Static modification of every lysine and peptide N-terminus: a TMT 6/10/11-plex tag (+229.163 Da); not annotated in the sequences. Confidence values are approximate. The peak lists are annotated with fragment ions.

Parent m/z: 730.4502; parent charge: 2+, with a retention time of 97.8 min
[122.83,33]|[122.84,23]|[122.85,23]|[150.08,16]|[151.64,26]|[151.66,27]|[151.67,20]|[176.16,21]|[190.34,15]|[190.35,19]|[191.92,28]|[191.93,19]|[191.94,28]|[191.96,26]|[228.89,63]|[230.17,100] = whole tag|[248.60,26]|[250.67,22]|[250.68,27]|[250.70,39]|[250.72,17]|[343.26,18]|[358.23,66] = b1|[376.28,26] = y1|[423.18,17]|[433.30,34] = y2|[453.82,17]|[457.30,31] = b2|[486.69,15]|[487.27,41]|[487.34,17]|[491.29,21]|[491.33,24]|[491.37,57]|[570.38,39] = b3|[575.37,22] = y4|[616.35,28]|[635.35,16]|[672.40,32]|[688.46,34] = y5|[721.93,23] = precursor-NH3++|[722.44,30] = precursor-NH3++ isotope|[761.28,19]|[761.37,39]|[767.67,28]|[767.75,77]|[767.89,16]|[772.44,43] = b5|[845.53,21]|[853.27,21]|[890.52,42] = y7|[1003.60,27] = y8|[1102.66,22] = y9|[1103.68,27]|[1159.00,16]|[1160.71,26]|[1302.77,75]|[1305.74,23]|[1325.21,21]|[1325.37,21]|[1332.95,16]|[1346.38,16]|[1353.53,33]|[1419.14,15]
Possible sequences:
* QVISDLAAGK (0.99)
Molecular formula: C59[13C]8H116N14[15N]2O19; Precursor error: +3.2 ppm; Bond coverage: 7 of 9; Protein match: Foldase protein PrsA (prsA, A0AAP8IYT2); Location: 163-172; Protein's organism: Lacticaseibacillus rhamnosus; Neutral mass: 1458.886 Da; Order not shown by the fragments: S4-D5

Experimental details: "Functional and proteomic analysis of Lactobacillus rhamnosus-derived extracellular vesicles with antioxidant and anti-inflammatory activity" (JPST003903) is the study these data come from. Biological source: Lacticaseibacillus rhamnosus. Sample details: strain: BS-Pro-8 (KCTC 15876BP); material: bacterial vesicles (extracellular vesicles and cell-derived vesicles, pooled); method: TMT 6-plex, nano-LC C18, Orbitrap Exploris 480; tmt channels: extracellular vesicles and cell-derived vesicles. Enzyme: trypsin. Fragmentation | HCD.